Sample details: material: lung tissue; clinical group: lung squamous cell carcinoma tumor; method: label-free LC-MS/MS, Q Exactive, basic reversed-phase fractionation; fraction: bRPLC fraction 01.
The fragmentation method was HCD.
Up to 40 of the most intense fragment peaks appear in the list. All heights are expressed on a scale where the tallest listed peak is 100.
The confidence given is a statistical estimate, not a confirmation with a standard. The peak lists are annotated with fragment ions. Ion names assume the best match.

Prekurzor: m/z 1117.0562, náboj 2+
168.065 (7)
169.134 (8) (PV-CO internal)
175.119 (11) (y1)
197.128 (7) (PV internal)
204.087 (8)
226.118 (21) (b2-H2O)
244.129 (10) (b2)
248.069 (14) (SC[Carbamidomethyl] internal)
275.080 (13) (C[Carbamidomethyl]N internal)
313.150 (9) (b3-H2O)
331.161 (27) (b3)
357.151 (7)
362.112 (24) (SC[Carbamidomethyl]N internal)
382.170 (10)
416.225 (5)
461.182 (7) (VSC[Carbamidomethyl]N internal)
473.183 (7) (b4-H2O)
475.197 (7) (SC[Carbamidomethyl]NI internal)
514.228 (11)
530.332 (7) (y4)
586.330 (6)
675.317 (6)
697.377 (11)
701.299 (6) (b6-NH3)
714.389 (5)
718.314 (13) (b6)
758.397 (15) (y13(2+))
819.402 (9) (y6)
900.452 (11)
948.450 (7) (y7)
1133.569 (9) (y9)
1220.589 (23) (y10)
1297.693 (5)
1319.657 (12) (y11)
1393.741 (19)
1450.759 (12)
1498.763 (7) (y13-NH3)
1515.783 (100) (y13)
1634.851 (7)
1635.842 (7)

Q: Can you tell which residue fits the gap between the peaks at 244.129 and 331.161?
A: Spacing 87.032 -> serine (S), residue mass 87.032.

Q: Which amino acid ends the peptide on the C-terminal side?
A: That is arginine (R).

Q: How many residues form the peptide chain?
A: Peptide length = 19 residues.

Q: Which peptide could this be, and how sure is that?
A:
#1 [Carbamyl]-TVSC[Carbamidomethyl]NIPVVSGKEC[Carbamidomethyl]EEIIR [almost certain]

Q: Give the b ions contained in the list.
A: b2, b3 and b6.